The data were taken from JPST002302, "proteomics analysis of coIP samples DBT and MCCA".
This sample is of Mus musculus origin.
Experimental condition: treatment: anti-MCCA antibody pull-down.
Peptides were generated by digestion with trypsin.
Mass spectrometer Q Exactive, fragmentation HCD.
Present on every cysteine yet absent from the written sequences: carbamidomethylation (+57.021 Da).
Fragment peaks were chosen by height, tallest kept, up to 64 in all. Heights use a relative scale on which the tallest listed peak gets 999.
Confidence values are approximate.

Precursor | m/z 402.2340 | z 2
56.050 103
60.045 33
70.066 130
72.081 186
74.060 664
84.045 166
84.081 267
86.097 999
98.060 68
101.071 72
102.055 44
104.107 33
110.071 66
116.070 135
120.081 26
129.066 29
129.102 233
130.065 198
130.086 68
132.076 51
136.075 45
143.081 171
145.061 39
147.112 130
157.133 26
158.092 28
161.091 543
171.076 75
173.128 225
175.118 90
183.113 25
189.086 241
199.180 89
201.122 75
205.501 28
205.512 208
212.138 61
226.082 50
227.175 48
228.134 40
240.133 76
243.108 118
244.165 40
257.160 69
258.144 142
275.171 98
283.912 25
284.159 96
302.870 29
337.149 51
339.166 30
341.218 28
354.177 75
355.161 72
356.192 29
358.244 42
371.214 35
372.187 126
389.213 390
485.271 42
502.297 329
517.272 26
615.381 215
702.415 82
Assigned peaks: 147.112: y1, 275.171: y2, 389.213: y3, 502.297: y4, 615.381: y5, 702.415: y6, 189.086: b2, 129.102: y1-H2O, 130.086: y1-NH3, 257.160: y2-H2O, 258.144: y2-NH3, 372.187: y3-NH3, 485.271: y4-NH3, 171.076: b2-H2O, 284.159: b3-H2O, 74.060: a1, 161.091: a2, 173.128: internal SL-CO, 183.113: internal SL-H2O, 199.180: internal LI-CO, 201.122: internal SL, 227.175: internal LI, 228.134: internal IN, 243.108: internal NQ, 341.218: internal LIN, 356.192: internal INQ, 60.045: Imm-S, 84.045: Imm-Q-NH3, 84.081: Imm-K-NH3, 86.097: Imm-L/I, 101.071: Imm-Q
Best match: TSLINQK - confident
Precursor error: -1.8 ppm | Backbone bonds with an ion: 6 of 6 | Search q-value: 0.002 | Peptide ends: one end was not made by the enzyme | Order not shown by the fragments: none